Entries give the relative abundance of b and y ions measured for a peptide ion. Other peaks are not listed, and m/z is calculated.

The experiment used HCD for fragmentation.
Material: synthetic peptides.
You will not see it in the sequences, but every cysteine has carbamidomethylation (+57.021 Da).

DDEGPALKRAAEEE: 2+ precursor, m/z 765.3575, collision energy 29
148.060 | 10 (y1)
231.061 | 29 (b2)
277.103 | 5 (y2)
360.104 | 13 (b3)
406.146 | 3 (y3)
417.125 | 10 (b4)
473.254 | 2 (y8^2)
477.183 | 1 (y4)
491.751 | 1 (b9^2)
508.772 | 1 (y9^2)
514.178 | 2 (b5)
527.270 | 2 (b10^2)
548.220 | 2 (y5)
557.299 | 51 (y10^2)
562.788 | 8 (b11^2)
585.215 | 11 (b6)
585.809 | 95 (y11^2)
627.310 | 24 (b12^2)
650.331 | 100 (y12^2)
691.831 | 37 (b13^2)
698.299 | 8 (b7)
704.321 | 28 (y6)
707.844 | 51 (y13^2)
832.416 | 38 (y7)
945.500 | 19 (y8)
982.495 | 4 (b9)
1016.537 | 8 (y9)
1053.532 | 2 (b10)
1113.590 | 21 (y10)
1124.569 | 5 (b11)
1170.611 | 15 (y11)
1253.612 | 3 (b12)
1299.654 | 2 (y12)

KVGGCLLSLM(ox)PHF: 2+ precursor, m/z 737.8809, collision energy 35
166.086 | 30 (y1)
228.171 | 11 (b2)
285.192 | 3 (b3)
303.145 | 74 (y2)
342.214 | 2 (b4)
400.198 | 100 (y3)
408.226 | 2 (b8^2)
502.244 | 8 (b5)
547.233 | 7 (y4)
615.328 | 11 (b6)
660.317 | 4 (y5)
728.412 | 12 (b7)
747.349 | 12 (y6)
815.444 | 10 (b8)
860.433 | 8 (y7)
928.528 | 15 (b9)
973.518 | 5 (y8)
1075.564 | 12 (b10)
1247.591 | 8 (y11)
1346.660 | 3 (y12)

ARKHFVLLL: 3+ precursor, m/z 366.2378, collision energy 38
132.102 | 100 (y1)
228.146 | 14 (b2)
320.688 | 26 (b5^2)
370.222 | 17 (b6^2)
426.764 | 7 (b7^2)
493.299 | 24 (b4)
640.368 | 22 (b5)
739.436 | 11 (b6)
852.520 | 5 (b7)

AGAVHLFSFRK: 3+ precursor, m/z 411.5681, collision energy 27
129.066 | 9 (b2)
147.113 | 4 (y1)
200.103 | 2 (b3)
218.619 | 1 (b5^2)
269.161 | 2 (y4^2)
299.171 | 2 (b4)
303.214 | 1 (y2)
342.695 | 1 (y5^2)
399.237 | 2 (y6^2)
436.230 | 2 (b5)
450.282 | 3 (y3)
467.767 | 27 (y7^2)
517.301 | 17 (y8^2)
537.314 | 8 (y4)
543.796 | 1 (b10^2)
549.314 | 1 (b6)
552.819 | 27 (y9^2)
581.330 | 100 (y10^2)
684.383 | 13 (y5)
797.467 | 9 (y6)
934.526 | 2 (y7)